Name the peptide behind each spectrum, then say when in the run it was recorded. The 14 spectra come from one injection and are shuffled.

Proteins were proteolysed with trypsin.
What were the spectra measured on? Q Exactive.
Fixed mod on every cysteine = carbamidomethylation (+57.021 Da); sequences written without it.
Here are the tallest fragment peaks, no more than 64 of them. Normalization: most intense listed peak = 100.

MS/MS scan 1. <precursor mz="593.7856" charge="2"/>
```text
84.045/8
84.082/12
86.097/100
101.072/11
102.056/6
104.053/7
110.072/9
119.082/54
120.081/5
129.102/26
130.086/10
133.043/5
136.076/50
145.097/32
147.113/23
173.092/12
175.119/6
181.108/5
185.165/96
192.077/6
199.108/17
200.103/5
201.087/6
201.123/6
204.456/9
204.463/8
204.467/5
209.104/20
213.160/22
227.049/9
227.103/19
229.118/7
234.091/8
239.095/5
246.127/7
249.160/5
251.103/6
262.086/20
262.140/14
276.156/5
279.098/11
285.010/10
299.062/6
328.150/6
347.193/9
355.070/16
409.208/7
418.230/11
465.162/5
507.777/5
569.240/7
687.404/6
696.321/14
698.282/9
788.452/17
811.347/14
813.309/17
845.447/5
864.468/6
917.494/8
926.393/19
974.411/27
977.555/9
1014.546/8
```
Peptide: VLYDYDAAEK - 99%
Annotation: 86.10 -> imm. L/I; 185.17 -> a2; 136.08 -> imm. Y; 974.41 -> y8; 129.10 -> y1-H2O; 147.11 -> y1; 213.16 -> b2; 811.35 -> y7; 696.32 -> y6; 173.09 -> internal AE-CO; 84.08 -> imm. K-NH3; 418.23 -> y4; 279.10 -> internal YD; 130.09 -> y1-NH3; 347.19 -> y3; 84.05 -> imm. E-H2O; 251.10 -> internal YD-CO; 102.06 -> imm. E; 201.09 -> internal AE; 465.16 -> internal DYDA; 276.16 -> y2
Eluted at 47.5 min

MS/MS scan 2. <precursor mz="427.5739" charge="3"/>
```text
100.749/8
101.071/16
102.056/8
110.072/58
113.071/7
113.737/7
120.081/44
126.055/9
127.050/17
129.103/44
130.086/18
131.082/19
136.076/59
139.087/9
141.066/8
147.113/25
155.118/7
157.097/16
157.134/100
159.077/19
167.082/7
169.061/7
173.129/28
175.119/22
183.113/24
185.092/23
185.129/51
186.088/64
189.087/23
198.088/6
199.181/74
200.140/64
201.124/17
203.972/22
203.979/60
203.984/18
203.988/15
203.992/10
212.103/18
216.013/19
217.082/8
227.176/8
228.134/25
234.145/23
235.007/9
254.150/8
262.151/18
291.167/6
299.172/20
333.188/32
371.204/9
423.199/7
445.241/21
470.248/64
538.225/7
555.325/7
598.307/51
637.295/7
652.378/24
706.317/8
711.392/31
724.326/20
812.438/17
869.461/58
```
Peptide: IANLGTLQHASR - 99%
Annotation: 157.13 -> a2; 470.25 -> y4; 869.46 -> y8; 110.07 -> imm. H; 598.31 -> y5; 185.13 -> b2; 333.19 -> y3; 711.39 -> y6; 175.12 -> y1; 299.17 -> b3; 262.15 -> y2; 812.44 -> y7; 101.07 -> imm. Q
Eluted at 43.1 min

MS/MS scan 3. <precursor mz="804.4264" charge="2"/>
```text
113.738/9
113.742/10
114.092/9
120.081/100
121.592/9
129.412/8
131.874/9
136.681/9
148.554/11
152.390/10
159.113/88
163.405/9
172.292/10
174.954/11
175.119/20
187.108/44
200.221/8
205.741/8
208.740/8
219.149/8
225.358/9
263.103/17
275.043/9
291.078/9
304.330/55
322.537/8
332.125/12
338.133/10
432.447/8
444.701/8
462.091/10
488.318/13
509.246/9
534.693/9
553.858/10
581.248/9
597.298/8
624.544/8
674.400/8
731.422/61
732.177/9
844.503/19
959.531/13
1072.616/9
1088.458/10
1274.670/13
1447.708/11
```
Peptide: SVFDSLDLGWSLLR - 99%
Annotation: 120.08 -> imm. F; 159.11 -> a2; 731.42 -> y6; 187.11 -> b2; 175.12 -> y1; 844.50 -> y7; 263.10 -> internal FD; 488.32 -> y4; 1274.67 -> y11; 959.53 -> y8; 1072.62 -> y9; 674.40 -> y5
Eluted at 113.2 min

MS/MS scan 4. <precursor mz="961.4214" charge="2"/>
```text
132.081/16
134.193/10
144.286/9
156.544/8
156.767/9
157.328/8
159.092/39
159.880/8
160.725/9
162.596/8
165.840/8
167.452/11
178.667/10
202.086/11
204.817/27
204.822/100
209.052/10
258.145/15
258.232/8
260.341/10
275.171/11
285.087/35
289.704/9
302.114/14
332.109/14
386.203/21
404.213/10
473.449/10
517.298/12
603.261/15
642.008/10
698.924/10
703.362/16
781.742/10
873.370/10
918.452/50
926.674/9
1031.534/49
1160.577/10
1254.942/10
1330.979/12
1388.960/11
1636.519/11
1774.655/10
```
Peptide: WDSEDEELSQADIEQK - 99%
Annotation: 918.45 -> y8; 1031.53 -> y9; 159.09 -> imm. W; 386.20 -> y3-H2O; 703.36 -> y6; 258.15 -> y2-NH3; 332.11 -> internal DSE; 302.11 -> b2; 517.30 -> y4; 275.17 -> y2; 1160.58 -> y10; 404.21 -> y3
Eluted at 58.3 min

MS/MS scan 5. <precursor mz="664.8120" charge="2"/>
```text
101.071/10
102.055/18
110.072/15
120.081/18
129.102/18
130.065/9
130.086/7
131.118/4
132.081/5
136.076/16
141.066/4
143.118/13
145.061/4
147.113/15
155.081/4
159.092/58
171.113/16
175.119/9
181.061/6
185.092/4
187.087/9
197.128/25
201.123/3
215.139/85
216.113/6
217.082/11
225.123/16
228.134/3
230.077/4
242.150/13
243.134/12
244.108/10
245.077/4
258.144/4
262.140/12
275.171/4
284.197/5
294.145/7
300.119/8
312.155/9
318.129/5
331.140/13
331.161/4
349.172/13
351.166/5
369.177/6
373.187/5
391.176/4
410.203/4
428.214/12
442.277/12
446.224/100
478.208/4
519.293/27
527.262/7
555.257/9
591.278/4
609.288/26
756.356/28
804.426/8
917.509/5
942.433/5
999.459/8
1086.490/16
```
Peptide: ELSGWFYPSDK - 99%
Annotation: 446.22 -> y4; 215.14 -> a2; 159.09 -> imm. W; 756.36 -> y6; 609.29 -> y5; 120.08 -> imm. F; 102.06 -> a1; 129.10 -> y1-H2O; 136.08 -> imm. Y; 1086.49 -> y9; 225.12 -> b2-H2O; 147.11 -> y1; 349.17 -> y3; 331.14 -> internal SGW; 428.21 -> y4-H2O; 243.13 -> b2; 262.14 -> y2; 244.11 -> internal GW; 555.26 -> b5-H2O; 312.16 -> b3-H2O; 300.12 -> internal PSD; 999.46 -> y8; 130.09 -> y1-NH3; 216.11 -> internal GW-CO; 369.18 -> b4-H2O; 942.43 -> y7; 185.09 -> internal PS; 145.06 -> internal SG; 258.14 -> internal LSG; 331.16 -> y3-H2O; 478.21 -> internal SGWF; 591.28 -> y5-H2O; 391.18 -> internal GWF; 201.12 -> internal LS
Eluted at 75.0 min

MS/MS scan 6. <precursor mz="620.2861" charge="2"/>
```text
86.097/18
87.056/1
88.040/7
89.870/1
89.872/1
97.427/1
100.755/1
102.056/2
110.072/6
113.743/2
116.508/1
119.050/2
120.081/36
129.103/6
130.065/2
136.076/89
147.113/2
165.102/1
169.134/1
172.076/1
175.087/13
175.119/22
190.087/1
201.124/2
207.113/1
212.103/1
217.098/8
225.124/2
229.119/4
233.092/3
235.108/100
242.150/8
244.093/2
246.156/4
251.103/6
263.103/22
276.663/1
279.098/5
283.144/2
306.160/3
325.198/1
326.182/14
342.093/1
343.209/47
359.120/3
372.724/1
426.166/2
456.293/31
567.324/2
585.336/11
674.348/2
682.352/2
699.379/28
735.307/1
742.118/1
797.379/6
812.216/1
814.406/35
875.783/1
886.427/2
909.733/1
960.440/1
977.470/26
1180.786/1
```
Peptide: DFYDNELPAR - 99%
Annotation: 235.11 -> a2; 136.08 -> imm. Y; 343.21 -> y3; 120.08 -> imm. F; 814.41 -> y7; 456.29 -> y4; 699.38 -> y6; 977.47 -> y8; 263.10 -> b2; 175.12 -> y1; 86.10 -> imm. L/I; 326.18 -> y3-NH3; 585.34 -> y5; 88.04 -> a1; 797.38 -> y7-NH3; 251.10 -> internal YD-CO; 279.10 -> internal YD; 246.16 -> y2; 359.12 -> internal DNE; 244.09 -> internal NE; 426.17 -> b3; 102.06 -> imm. E; 682.35 -> y6-NH3; 567.32 -> y5-H2O; 325.20 -> y3-H2O; 960.44 -> y8-NH3; 87.06 -> imm. N
Eluted at 58.2 min

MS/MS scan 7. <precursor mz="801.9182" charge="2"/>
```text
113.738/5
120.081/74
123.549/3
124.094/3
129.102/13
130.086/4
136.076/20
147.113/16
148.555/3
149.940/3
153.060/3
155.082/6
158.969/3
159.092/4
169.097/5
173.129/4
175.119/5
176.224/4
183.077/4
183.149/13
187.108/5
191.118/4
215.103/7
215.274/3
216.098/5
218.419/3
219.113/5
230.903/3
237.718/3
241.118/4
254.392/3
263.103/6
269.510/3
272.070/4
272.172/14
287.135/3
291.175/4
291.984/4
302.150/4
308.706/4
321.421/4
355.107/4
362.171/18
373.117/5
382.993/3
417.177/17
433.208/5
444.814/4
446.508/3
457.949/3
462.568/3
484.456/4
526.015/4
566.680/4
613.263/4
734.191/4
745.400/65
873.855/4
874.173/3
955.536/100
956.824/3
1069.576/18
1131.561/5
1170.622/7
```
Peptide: VDFATNPLPGAFTPR - 99%
Annotation: 955.54 -> y9; 120.08 -> imm. F; 745.40 -> y7; 362.17 -> b3; 1069.58 -> y10; 272.17 -> y2; 215.10 -> b2; 1170.62 -> y11; 263.10 -> internal DF; 155.08 -> internal PG; 216.10 -> internal TN; 175.12 -> y1; 219.11 -> internal FA; 187.11 -> a2; 433.21 -> b4; 191.12 -> internal FA-CO; 287.14 -> internal ATN
Eluted at 78.5 min

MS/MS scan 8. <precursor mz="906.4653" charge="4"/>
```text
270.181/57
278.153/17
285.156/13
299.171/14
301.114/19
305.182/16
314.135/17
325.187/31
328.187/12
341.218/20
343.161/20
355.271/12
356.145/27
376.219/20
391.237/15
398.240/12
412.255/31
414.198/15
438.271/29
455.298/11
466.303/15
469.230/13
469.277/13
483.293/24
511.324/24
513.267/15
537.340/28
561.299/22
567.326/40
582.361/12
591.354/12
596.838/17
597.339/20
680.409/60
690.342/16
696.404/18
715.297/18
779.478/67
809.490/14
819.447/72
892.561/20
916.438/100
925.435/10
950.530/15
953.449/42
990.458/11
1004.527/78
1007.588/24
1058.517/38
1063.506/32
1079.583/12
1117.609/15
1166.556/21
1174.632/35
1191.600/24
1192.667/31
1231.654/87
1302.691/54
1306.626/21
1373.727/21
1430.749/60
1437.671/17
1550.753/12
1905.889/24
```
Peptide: GGKPNLIVLDNAVTDPLPEELMDKFPEEGQAGTK - 99%
Annotation: 916.44 -> y9; 779.48 -> b8; 680.41 -> b7; 953.45 -> y17 2+; 567.33 -> b6; 1058.52 -> y19 2+; 1063.51 -> y10; 1192.67 -> b12; 325.19 -> internal PNL; 438.27 -> b9-NH3 2+; 537.34 -> internal PNLIV; 356.15 -> internal PEE; 1905.89 -> y17; 1007.59 -> b10; 1191.60 -> y11; 561.30 -> y6; 1306.63 -> y12; 1166.56 -> y21 2+; 376.22 -> y4; 341.22 -> internal NLI; 343.16 -> internal LDN; 597.34 -> b12 2+ isotope; 892.56 -> b9; 301.11 -> internal DNA; 715.30 -> internal PEELMD; 596.84 -> b12 2+; 314.14 -> internal TDP; 1437.67 -> y13; 690.34 -> y7; 305.18 -> y3; 414.20 -> internal LDNA; 469.23 -> internal LPEE; 285.16 -> internal NAV; 328.19 -> internal VLD; 1550.75 -> y14
Eluted at 92.8 min

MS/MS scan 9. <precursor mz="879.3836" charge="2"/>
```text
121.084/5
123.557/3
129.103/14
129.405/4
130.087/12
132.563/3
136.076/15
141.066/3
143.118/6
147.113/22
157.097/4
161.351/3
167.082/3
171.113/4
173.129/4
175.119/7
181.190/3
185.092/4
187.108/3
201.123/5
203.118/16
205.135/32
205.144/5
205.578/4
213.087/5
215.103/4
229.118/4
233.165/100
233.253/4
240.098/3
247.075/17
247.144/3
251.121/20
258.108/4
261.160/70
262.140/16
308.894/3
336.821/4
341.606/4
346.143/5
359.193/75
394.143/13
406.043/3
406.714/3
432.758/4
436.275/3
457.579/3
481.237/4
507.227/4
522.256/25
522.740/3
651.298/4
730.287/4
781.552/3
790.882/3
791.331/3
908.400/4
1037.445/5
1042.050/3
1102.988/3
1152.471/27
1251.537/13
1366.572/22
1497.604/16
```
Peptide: LFMDVDEEQEYPDK - 99%
Annotation: 233.17 -> a2; 359.19 -> y3; 261.16 -> b2; 1152.47 -> y9; 522.26 -> y4; 1366.57 -> y11; 147.11 -> y1; 247.08 -> internal MD; 262.14 -> y2; 1497.60 -> y12; 136.08 -> imm. Y; 129.10 -> y1-H2O; 1251.54 -> y10; 394.14 -> internal FMD; 130.09 -> y1-NH3; 346.14 -> internal MDV; 213.09 -> internal PD; 1037.45 -> y8; 507.23 -> b4; 185.09 -> internal PD-CO; 651.30 -> y5; 908.40 -> y7; 215.10 -> internal DV; 258.11 -> internal EQ; 240.10 -> internal EQ-H2O; 187.11 -> internal DV-CO
Eluted at 83.0 min

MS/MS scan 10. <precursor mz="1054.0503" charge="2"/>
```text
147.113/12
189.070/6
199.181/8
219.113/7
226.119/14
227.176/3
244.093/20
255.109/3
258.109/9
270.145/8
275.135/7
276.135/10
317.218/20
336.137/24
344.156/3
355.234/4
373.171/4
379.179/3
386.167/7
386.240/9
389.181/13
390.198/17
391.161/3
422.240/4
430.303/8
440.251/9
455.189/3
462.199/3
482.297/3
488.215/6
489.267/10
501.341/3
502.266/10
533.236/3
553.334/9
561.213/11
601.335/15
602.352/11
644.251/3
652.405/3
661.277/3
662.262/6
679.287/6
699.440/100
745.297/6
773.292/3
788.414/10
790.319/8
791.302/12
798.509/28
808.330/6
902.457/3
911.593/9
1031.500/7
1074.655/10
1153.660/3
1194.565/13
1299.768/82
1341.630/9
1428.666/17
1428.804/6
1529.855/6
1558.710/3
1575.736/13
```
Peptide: MGFAGNTEPQYIVPTAIGIK - 99%
Annotation: 699.44 -> y7; 1299.77 -> y12; 798.51 -> y8; 336.14 -> b3; 317.22 -> y3; 601.34 -> internal PQYIV; 226.12 -> internal PQ; 389.18 -> internal PQY; 147.11 -> y1; 791.30 -> b8-NH3; 561.21 -> b6-NH3; 502.27 -> internal PQYI; 276.14 -> internal GFA; 1074.66 -> y10; 553.33 -> internal PTAIGI; 911.59 -> y9; 440.25 -> internal PTAIG; 790.32 -> b8-H2O; 270.15 -> internal PTA; 430.30 -> y4; 219.11 -> internal FA; 1428.80 -> y13; 808.33 -> b8; 662.26 -> b7-NH3; 679.29 -> b7; 1529.86 -> y14; 189.07 -> b2; 355.23 -> internal AIGI; 661.28 -> b7-H2O; 344.16 -> internal AGNT; 501.34 -> y5
Likely interfering peptide: AADQFFSFYENGELVNEK (2+, m/z 1054.49): 258.11 -> b3; 386.17 -> b4; 390.20 -> y3; 489.27 -> y4; 533.24 -> b5; 602.35 -> y5; 788.41 -> y7; 902.46 -> y8; 1031.50 -> y9; 1194.57 -> y10; 1341.63 -> y11; 1428.67 -> y12; 1575.74 -> y13
Eluted at 85.8 min

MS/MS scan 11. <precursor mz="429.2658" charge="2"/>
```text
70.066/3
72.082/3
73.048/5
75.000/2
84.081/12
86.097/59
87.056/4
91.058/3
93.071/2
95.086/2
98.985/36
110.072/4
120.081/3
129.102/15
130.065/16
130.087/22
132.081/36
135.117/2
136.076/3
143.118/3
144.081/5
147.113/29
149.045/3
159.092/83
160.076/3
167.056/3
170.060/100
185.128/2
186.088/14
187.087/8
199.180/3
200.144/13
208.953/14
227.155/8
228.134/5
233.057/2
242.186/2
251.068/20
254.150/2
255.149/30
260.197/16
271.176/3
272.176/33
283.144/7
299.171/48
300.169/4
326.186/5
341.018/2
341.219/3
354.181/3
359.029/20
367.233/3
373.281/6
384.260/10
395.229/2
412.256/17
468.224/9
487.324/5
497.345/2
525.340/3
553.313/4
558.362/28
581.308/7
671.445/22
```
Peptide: WLANLIK - 99%
Annotation: 159.09 -> imm. W; 86.10 -> imm. L/I; 299.17 -> internal LAN; 272.18 -> a2; 147.11 -> y1; 558.36 -> y5; 130.09 -> y1-NH3; 671.45 -> y6; 412.26 -> internal LANL; 260.20 -> y2; 129.10 -> y1-H2O; 84.08 -> imm. K-NH3; 468.22 -> b4-NH3; 581.31 -> b5-NH3; 373.28 -> y3; 487.32 -> y4; 87.06 -> imm. N; 300.17 -> b2; 341.22 -> internal NLI; 242.19 -> y2-H2O
Eluted at 73.0 min

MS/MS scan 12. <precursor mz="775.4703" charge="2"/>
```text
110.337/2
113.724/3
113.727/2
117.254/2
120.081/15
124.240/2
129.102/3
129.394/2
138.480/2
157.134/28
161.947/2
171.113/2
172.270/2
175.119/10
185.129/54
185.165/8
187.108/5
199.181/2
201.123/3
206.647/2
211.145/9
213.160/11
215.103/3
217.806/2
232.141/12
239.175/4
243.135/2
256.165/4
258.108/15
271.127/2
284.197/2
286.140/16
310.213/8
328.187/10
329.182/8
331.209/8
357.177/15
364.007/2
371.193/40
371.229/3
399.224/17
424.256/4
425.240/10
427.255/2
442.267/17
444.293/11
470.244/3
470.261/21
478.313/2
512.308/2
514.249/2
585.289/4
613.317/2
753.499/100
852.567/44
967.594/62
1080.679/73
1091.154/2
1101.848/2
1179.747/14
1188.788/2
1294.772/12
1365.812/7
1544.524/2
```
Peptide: LAADVLDVPLVIVGR - 99%
Annotation: 753.50 -> y7; 1080.68 -> y10; 967.59 -> y9; 185.13 -> b2; 852.57 -> y8; 371.19 -> b4; 157.13 -> a2; 470.26 -> b5; 442.27 -> a5; 399.22 -> internal ADVL; 286.14 -> internal ADV; 258.11 -> internal AAD; 357.18 -> internal AADV; 1179.75 -> y11; 232.14 -> y2; 1294.77 -> y12; 444.29 -> y4; 213.16 -> internal VL; 328.19 -> internal DVL; 425.24 -> internal LDVP; 175.12 -> y1; 211.15 -> internal PL; 310.21 -> internal VPL; 331.21 -> y3; 185.17 -> internal VL-CO; 1365.81 -> y13; 187.11 -> internal DV-CO; 256.17 -> b3; 215.10 -> internal DV; 427.26 -> internal VLDV
Eluted at 100.7 min

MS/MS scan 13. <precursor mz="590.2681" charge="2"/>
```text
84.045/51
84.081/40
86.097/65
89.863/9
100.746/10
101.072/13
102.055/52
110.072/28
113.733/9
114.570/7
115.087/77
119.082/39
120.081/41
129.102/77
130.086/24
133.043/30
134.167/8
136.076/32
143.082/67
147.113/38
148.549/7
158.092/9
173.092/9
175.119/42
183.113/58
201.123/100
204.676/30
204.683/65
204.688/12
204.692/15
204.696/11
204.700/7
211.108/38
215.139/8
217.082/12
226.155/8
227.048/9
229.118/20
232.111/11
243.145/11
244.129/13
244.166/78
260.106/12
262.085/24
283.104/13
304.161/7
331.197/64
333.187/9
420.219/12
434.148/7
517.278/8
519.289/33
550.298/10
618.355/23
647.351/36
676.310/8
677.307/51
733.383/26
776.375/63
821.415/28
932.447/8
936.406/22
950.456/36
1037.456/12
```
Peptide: AATCVCWSPK - 99%
Annotation: 244.17 -> y2; 129.10 -> y1-H2O; 115.09 -> a2; 143.08 -> b2; 331.20 -> y3; 776.38 -> y6; 677.31 -> y5; 84.08 -> imm. K-NH3; 147.11 -> y1; 133.04 -> imm. C(cam); 130.09 -> y1-NH3; 936.41 -> y7; 244.13 -> b3; 1037.46 -> y8; 226.16 -> y2-H2O; 517.28 -> y4; 434.15 -> internal CWS
Likely interfering peptide: EVESSPFVER (2+, m/z 589.79): 175.12 -> y1; 229.12 -> b2; 304.16 -> y2; 550.30 -> y4; 647.35 -> y5; 821.42 -> y7; 950.46 -> y8
Eluted at 46.7 min

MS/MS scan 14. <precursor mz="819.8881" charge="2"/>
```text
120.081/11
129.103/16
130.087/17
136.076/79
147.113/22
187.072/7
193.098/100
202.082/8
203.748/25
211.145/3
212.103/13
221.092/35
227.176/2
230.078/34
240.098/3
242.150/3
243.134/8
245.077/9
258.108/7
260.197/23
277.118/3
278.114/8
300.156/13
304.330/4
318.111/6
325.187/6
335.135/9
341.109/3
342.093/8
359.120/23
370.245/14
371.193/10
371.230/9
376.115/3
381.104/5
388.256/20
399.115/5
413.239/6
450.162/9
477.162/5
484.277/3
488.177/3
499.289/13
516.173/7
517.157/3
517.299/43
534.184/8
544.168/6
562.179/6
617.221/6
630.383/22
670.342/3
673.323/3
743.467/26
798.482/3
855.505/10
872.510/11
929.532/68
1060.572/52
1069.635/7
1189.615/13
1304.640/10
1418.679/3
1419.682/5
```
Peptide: GYNDEMGELIEQLK - 99%
Annotation: 193.10 -> a2; 136.08 -> imm. Y; 929.53 -> y8; 1060.57 -> y9; 517.30 -> y4; 221.09 -> b2; 230.08 -> internal ND; 743.47 -> y6; 260.20 -> y2; 359.12 -> internal NDE; 147.11 -> y1; 630.38 -> y5; 388.26 -> y3; 130.09 -> y1-NH3; 129.10 -> y1-H2O; 370.25 -> y3-H2O; 1189.62 -> y10; 300.16 -> internal GEL; 499.29 -> y4-H2O; 872.51 -> y7; 1304.64 -> y11; 371.19 -> internal IEQ; 245.08 -> internal DE; 371.23 -> y3-NH3; 335.14 -> b3; 450.16 -> b4; 243.13 -> internal EL; 202.08 -> internal ND-CO; 278.11 -> internal YN; 258.11 -> internal EQ; 187.07 -> internal GE; 562.18 -> b5-NH3; 413.24 -> internal GELI; 318.11 -> b3-NH3; 1419.68 -> y12 isotope; 376.12 -> internal DEM; 240.10 -> internal EQ-H2O; 484.28 -> internal LIEQ; 341.11 -> internal NDE-H2O; 1418.68 -> y12; 242.15 -> internal QL; 227.18 -> internal LI
Eluted at 88.9 min